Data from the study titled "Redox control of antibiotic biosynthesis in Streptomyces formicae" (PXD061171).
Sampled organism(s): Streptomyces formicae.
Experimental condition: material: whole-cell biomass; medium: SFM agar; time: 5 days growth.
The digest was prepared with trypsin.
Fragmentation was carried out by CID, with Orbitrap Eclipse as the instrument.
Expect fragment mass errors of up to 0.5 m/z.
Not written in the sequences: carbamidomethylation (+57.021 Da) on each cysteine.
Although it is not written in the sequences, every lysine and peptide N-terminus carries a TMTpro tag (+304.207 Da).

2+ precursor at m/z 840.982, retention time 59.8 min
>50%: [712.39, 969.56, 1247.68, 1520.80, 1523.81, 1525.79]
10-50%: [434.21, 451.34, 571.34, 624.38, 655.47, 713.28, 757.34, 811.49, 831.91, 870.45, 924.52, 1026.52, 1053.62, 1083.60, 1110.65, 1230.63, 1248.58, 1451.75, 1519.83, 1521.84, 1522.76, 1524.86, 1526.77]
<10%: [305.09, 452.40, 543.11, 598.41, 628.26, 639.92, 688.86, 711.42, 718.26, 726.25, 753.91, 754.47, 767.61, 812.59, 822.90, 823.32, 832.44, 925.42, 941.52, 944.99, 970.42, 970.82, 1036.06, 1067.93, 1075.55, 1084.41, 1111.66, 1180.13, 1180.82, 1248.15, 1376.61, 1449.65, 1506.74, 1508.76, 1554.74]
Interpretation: EHGELVGGFK, probability 0.99
Calculated monoisotopic mass: 1679.9492 Da | Backbone bonds with an ion: 9 of 9 | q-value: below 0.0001 | Organism: Streptomyces formicae | Precursor neutral mass: 1679.949 Da | Stretches of unproven order: none
Explained peaks:
- y4, 712.39
- b6, 969.56
- y9, 1247.68
- p-H2O++, 831.91
- b4, 757.34
- y8, 1110.65
- b5, 870.45
- b1, 434.21
- y5, 811.49
- b9, 1230.63
- y6, 924.52
- y3, 655.47
- b2, 571.34
- y1, 451.34
- b7, 1026.52
- y7, 1053.62
- y4 iso1, 713.28
- y9++, 624.38
- b8, 1083.60
- y6 iso1, 925.42
- b3, 628.26
- b6 iso1, 970.42
- y2, 598.41
- a6, 941.52
- b8 iso1, 1084.41
- y5 iso1, 812.59
- y1 iso1, 452.40
- y8 iso1, 1111.66